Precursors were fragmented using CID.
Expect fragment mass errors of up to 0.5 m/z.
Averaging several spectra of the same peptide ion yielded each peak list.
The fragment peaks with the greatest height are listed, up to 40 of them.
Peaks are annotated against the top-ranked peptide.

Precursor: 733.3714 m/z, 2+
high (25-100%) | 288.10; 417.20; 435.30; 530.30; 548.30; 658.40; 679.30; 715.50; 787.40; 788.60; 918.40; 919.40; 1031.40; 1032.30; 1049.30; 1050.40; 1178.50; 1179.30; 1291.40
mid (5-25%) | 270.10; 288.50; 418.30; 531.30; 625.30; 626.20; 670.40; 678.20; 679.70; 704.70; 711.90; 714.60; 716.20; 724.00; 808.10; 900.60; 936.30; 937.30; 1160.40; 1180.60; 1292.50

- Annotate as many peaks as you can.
  y3 (417.20), y4 (530.30), y5 (658.40), y6 (787.40), y7 (918.40), y8 (1031.40), y10 2+ (625.30), b4 (435.30), b5 (548.30), b6 (679.30), b7 (808.10), b8 (936.30), b9 (1049.30), b11 (1291.40), b10-H2O (1160.40), b3-H2O or y2-H2O (270.10), b3 or y2 (288.10), y9 or b10 (1178.50), y3 isotope (418.30), y4 isotope (531.30), y6 isotope (788.60), y7 isotope (919.40), b8 isotope (937.30), y8 isotope (1032.30), b9 isotope (1050.40), b11 isotope (1292.50)

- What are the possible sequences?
  DTAFLMEQLELR
Assignment confidence: 0.99

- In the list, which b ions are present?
  b4, b5, b6, b7, b8, b9 and b11.

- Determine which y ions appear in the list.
  y3, y4, y5, y6, y7, y8 and y10.

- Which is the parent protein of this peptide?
  Co-chaperone protein HscB (hscB, P0A6L9), residues 88 to 99.

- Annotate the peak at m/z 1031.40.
  Assignment for m/z 1031.40: y8, i.e. the last 8 residues (LMEQLELR), charge 1+.